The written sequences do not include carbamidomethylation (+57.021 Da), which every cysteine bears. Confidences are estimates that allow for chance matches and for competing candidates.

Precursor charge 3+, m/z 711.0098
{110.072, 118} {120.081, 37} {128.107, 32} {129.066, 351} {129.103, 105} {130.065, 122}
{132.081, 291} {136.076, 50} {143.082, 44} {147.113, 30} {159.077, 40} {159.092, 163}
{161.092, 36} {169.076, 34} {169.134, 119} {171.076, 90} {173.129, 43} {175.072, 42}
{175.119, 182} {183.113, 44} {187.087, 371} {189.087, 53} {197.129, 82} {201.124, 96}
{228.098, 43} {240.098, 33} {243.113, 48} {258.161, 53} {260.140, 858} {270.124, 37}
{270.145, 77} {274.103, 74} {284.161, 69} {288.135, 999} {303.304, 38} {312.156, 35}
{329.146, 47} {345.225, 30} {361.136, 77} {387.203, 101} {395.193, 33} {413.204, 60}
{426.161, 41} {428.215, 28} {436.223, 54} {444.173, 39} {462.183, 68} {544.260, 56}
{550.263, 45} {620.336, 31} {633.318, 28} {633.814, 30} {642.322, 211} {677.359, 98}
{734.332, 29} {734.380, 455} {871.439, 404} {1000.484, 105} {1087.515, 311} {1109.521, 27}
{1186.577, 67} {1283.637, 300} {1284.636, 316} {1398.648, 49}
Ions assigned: 288.135 (b2+), 260.140 (a2+), 734.380 (y8+), 871.439 (y9+), 1284.636 (y13+ 13C), 1087.515 (y11+), 1283.637 (y13+), 642.322 (y13++), 175.119 (y1+), 159.092 (immonium W), 169.134 (int. PV-CO), 110.072 (immonium H), 1000.484 (y10+), 387.203 (b3+), 677.359 (y7+), 201.124 (int. VT), 171.076 (int. TS-H2O), 197.129 (int. PV), 361.136 (int. SSAD), 274.103 (int. SAD), 284.161 (int. PVS), 1186.577 (y12+), 413.204 (int. PVSE), 544.260 (y11++), 436.223 (y9++), 189.087 (int. TS), 550.263 (int. PVSEH), 183.113 (int. VT-H2O), 173.129 (int. VT-CO), 175.072 (int. SS), 159.077 (int. SA), 270.124 (b2-H2O+), 161.092 (int. TS-CO), 312.156 (int. DPV), 620.336 (y6+), 633.814 (y13-NH3++), 345.225 (y3+), 633.318 (y13-H2O++)
Peptide matches:
1) TWVTSSADPVSEHGGSTSAVR [high]
Modified residues: none
Elemental formula: C89H139N27O34
Calculated mass: 2129.9978 Da
Error: +4.6 ppm
Intensity explained: 74%
Bond coverage: 12 of 20
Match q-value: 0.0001
From protein: 182 kDa tankyrase-1-binding protein (Tnks1bp1, P58871)
Position in protein: 269-289

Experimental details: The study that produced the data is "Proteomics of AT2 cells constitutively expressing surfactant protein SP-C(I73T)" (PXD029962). Derived from Mus musculus. Sample details: strain: C57BL/6J; material: isolated lung alveolar type 2 cells; genotype: Sftpc I73T knock-in (I73T/CreERT). Proteins were digested with trypsin. Spectra were acquired by HCD fragmentation; the instrument was Q Exactive HF.